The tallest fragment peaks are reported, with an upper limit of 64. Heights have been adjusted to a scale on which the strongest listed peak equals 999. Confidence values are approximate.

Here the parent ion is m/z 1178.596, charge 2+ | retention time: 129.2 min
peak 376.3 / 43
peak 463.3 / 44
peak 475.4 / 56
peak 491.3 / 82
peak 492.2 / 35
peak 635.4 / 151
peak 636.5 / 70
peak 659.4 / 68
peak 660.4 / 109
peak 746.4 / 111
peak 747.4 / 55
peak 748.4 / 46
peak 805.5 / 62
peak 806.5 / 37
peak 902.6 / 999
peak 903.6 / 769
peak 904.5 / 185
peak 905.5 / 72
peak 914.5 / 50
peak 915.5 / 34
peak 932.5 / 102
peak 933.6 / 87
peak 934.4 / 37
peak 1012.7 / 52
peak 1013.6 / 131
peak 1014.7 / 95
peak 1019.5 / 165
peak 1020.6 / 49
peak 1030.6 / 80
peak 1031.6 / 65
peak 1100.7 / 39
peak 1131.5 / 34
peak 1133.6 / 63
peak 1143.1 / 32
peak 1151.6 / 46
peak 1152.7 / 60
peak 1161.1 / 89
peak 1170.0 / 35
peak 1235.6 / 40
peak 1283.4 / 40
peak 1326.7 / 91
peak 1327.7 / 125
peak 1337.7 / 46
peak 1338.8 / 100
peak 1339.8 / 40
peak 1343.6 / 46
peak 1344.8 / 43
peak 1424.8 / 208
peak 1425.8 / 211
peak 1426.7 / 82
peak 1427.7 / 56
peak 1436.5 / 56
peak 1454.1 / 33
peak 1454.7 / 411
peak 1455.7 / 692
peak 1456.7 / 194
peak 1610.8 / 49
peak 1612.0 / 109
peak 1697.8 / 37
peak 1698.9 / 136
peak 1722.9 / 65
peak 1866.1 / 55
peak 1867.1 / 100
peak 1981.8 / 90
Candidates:
#1 [+229.1629]-SSSPASWSC[+57.0215]FQPGLC[+57.0215]VK[+229.1629] | very strong, 99%
PTMs: a TMT 6/10/11-plex tag on the N-terminus, carbamidomethylation on C9, carbamidomethylation on C15 and a TMT 6/10/11-plex tag on K17; Elemental formula: C98[13C]8H164N24[15N]2O30S2; Theoretical neutral mass: 2355.1757 Da; Intensity explained: 49%; Cleavages seen: 10 of 16; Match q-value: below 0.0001; Source protein: Protocadherin gamma-B4 (PCDHGB4, Q9UN71); Protein positions: 716-732; Protein's organism: Homo sapiens
What each peak is: a3+ (463.3), y2+ (475.4), b3+ (491.3), b3+ isotope (492.2), y3+ (635.4), y3+ isotope (636.5), b5+ (659.4), b6+ (746.4), b6+ isotope (747.4), y5+ (805.5), y5+ isotope (806.5), y6+ (902.6), b7-H2O+ (914.5), b7+ (932.5), y7-H2O+ (1012.7), y7-NH3+ (1013.6), y7-NH3+ isotope (1014.7), b8+ (1019.5), y7+ (1030.6), y7+ isotope (1031.6), a9+ (1151.6), b10+ (1326.7), y9+ (1337.7), y10+ (1424.8), y10+ isotope (1425.8), b11+ (1454.7), y11+ (1610.8), y12+ (1697.8), y14+ (1866.1)

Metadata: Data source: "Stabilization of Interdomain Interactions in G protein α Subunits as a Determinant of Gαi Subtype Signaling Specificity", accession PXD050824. The sample was obtained from Homo sapiens. Proteolysis was carried out with trypsin. Instrument: Orbitrap Fusion (fragmentation by CID). Fragment masses are of low resolution, good to about 0.5 m/z.